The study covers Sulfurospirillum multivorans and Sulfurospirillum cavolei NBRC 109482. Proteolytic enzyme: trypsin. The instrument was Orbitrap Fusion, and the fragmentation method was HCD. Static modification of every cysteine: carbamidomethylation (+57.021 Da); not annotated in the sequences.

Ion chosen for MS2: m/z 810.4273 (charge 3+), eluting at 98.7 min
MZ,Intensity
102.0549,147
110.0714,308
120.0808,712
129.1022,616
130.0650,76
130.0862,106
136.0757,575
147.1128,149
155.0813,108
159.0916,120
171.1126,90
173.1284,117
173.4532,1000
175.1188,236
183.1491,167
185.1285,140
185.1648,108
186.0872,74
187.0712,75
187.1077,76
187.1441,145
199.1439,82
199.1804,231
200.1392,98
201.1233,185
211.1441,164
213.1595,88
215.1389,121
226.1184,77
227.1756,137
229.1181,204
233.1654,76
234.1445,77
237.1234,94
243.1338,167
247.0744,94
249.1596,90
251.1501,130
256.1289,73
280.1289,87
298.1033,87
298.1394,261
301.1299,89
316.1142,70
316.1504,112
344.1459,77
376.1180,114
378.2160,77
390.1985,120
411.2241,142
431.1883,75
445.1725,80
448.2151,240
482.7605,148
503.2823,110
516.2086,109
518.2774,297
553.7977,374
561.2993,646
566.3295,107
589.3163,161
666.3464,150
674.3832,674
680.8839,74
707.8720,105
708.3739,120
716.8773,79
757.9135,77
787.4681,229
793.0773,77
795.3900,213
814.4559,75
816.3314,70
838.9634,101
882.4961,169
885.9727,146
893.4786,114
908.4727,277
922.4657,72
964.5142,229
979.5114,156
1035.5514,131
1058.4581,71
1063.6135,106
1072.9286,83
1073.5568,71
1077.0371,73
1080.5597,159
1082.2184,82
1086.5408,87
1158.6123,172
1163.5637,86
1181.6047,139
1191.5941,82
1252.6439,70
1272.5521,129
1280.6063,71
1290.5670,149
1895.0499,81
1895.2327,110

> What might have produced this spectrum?
IPYFTTVAAAAAATTAIEYIQDK
Certainty: firm

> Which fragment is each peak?
102.0549 imm. E
120.0808 imm. F
129.1022 y1-H2O
130.0862 y1-NH3
136.0757 imm. Y
147.1128 y1
183.1491 a2
211.1441 b2
390.1985 y3
503.2823 y4
666.3464 y5
795.3900 y6
893.4786 b8
908.4727 y7
964.5142 b9
979.5114 y8
1035.5514 b10
1080.5597 y9
1181.6047 y10
1252.6439 y11